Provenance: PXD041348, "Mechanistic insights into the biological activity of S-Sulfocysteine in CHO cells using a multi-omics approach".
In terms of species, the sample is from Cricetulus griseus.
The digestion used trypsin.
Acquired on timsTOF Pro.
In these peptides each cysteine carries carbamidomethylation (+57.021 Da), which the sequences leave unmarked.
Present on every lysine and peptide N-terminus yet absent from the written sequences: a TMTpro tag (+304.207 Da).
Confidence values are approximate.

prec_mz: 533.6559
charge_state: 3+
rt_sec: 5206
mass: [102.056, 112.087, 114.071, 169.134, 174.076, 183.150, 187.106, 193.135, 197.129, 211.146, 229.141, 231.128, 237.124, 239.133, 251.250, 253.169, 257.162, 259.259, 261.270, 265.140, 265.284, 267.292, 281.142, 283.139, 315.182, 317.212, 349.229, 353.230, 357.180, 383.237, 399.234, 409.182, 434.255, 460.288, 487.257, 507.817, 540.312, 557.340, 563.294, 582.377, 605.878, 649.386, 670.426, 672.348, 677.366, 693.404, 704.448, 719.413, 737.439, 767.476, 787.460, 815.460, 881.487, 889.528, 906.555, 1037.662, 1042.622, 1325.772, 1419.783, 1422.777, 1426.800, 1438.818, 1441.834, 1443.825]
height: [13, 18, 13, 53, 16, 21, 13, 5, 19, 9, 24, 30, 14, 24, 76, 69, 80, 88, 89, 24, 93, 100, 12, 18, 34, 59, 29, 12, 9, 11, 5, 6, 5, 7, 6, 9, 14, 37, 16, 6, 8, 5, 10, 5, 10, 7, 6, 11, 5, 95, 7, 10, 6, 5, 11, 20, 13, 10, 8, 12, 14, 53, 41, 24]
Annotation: y4 (460.288), y5 +P (557.340), y6 +L (670.426), y7 +P (767.476), b1 +E (434.255), b2 +E (563.294), b6 (1042.622), b9 +PVS (1325.772), y2-17 (257.162), y5-17 (540.312), y8-17 (906.555), b4-17 (815.460), imm E (102.056), imm R-17 (112.087)
Suggested sequence: EELRPLPVSVR [99%]
Molecular formula: C65[13C]7H124N18[15N]2O20
Share of listed intensity explained: 21%
Bond coverage: 7 of 10
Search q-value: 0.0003
Measured neutral mass: 1597.946 Da